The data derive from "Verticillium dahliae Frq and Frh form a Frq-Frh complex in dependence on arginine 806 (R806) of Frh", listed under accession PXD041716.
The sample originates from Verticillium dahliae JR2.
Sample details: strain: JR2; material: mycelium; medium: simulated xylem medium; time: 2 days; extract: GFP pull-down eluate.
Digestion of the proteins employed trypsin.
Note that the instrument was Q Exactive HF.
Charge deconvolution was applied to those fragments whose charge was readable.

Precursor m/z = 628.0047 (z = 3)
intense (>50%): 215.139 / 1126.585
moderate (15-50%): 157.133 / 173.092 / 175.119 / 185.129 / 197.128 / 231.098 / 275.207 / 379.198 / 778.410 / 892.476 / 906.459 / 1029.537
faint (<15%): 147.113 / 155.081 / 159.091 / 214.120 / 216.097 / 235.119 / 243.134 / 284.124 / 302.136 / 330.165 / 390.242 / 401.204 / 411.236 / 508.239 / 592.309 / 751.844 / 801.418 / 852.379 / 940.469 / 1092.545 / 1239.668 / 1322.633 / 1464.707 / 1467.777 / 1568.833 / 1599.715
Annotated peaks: 1126.585 y10, 215.139 a2, 231.098 int TE, 275.207 y2, 173.092 int AT, 892.476 y8, 157.133 int LA-CO, 1029.537 y9, 185.129 int LA, 330.165 int TEV, 284.124 int ATE-H2O, 216.097 int NT, 155.081 int AT-H2O, 1467.777 y13, 147.113 y1, 243.134 b2, 1239.668 y11, 1568.833 y14, 302.136 int ATE, 401.204 int ATEV, 235.119 int PH
Proposed peptide: ELATEVLPHNTTSVDKK
P(correct): 0.99
Modifications: none
Molecular formula: C81H136N22O29
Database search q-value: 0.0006
Measured neutral mass: 1880.992 Da
Order not fixed by the main ion series: E1-L2, E5-V6, N10-D15